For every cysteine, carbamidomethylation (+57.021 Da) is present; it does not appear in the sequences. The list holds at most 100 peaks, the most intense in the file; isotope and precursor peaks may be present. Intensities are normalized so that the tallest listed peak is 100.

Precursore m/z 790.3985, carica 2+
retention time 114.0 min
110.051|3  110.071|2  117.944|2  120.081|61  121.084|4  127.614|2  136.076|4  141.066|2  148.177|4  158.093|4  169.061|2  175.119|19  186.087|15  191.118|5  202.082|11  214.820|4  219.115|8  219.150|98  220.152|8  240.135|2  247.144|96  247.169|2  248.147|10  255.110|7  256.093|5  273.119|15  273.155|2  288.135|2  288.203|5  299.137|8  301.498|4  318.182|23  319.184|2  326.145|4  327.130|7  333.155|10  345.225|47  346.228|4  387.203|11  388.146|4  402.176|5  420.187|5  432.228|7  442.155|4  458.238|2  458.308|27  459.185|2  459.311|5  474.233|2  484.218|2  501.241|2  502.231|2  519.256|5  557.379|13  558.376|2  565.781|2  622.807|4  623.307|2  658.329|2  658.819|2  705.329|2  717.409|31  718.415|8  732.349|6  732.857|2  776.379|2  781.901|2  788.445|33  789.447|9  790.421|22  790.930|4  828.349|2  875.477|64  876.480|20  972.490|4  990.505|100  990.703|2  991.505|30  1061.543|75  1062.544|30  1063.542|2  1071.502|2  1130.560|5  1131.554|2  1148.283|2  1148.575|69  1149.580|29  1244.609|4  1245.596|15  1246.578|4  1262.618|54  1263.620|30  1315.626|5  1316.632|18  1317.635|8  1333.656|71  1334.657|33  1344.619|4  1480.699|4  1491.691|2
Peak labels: 120.08 -> imm. F, 121.08 -> imm. F isotope, 158.09 -> y1-NH3, 175.12 -> y1, 186.09 -> int(AN), 191.12 -> int(FA-CO), 202.08 -> int(NS), 219.12 -> int(FA), 219.15 -> a2, 220.15 -> a2 isotope, 247.14 -> b2, 248.15 -> b2 isotope, 255.11 -> int(ANS-H2O), 273.12 -> int(ANS), 288.20 -> y2, 318.18 -> b3, 319.18 -> b3 isotope, 333.16 -> int(FAN), 345.23 -> y3, 346.23 -> y3 isotope, 388.15 -> int(NSAD), 420.19 -> int(FANS), 432.23 -> b4, 458.31 -> y4, 459.31 -> y4 isotope, 502.23 -> b5-NH3, 519.26 -> b5, 557.38 -> y5, 565.78 -> y11-H2O++, 622.81 -> y12-H2O++, 623.31 -> y12-H2O++ isotope, 658.33 -> y13-H2O++, 658.82 -> y13-NH3++, 717.41 -> y6, 718.42 -> y6 isotope, 732.35 -> y14-NH3++, 732.86 -> y14-NH3++ isotope, 788.45 -> y7, 789.45 -> y7 isotope, 875.48 -> y8, 876.48 -> y8 isotope, 972.49 -> y9-H2O, 990.51 -> y9, 991.51 -> y9 isotope, 1061.54 -> y10, 1062.54 -> y10 isotope, 1063.54 -> y10 2nd isotope, 1130.56 -> y11-H2O, 1131.55 -> y11-H2O isotope, 1148.58 -> y11, 1149.58 -> y11 isotope, 1244.61 -> y12-H2O, 1245.60 -> y12-NH3, 1262.62 -> y12, 1263.62 -> y12 isotope, 1316.63 -> y13-NH3, 1317.64 -> y13-NH3 isotope, 1333.66 -> y13, 1334.66 -> y13 isotope
Candidate sequences:
1) VFANSADSACVIGLR | 99%
Molecular formula: C67H110N20O22S | Monoisotopic mass: 1578.7824 Da | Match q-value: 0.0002 | Observed mass: 1578.782 Da

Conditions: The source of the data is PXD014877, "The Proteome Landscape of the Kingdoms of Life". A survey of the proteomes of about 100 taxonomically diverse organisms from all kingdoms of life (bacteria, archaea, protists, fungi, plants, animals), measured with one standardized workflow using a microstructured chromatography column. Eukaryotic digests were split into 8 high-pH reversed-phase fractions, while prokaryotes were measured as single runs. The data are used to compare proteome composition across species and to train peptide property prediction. The sample: organism: Gallus gallus; fraction: high-pH fraction 7. enzyme=trypsin. Instrument: Q Exactive (fragmentation by HCD).